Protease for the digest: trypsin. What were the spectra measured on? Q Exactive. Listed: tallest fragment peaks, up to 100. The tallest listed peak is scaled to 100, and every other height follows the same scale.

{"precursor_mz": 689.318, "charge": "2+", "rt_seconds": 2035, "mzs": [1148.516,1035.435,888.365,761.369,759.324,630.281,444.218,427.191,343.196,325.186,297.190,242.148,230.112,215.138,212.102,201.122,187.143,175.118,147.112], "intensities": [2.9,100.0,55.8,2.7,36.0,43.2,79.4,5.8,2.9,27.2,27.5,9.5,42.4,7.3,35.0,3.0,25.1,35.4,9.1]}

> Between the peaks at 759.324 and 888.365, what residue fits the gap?
It works out to 129.041, which fits glutamate (E) (residue mass 129.043).

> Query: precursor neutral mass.
Applying (m/z − 1.00728) × 2 yields 1376.621 Da.

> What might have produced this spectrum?
GATIFEEGEPGDR (very strong, 99%)

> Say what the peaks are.
175.118 -> y1 | 187.143 -> int TI-CO | 212.102 -> b3-H2O | 215.138 -> int TI | 230.112 -> b3 | 325.186 -> b4-H2O | 343.196 -> b4 | 427.191 -> y4-NH3 | 444.218 -> y4 | 630.281 -> y6 | 759.324 -> y7 | 888.365 -> y8 | 1035.435 -> y9 | 1148.516 -> y10

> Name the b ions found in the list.
b3 and b4.

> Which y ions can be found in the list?
y1, y4, y6, y7, y8, y9 and y10.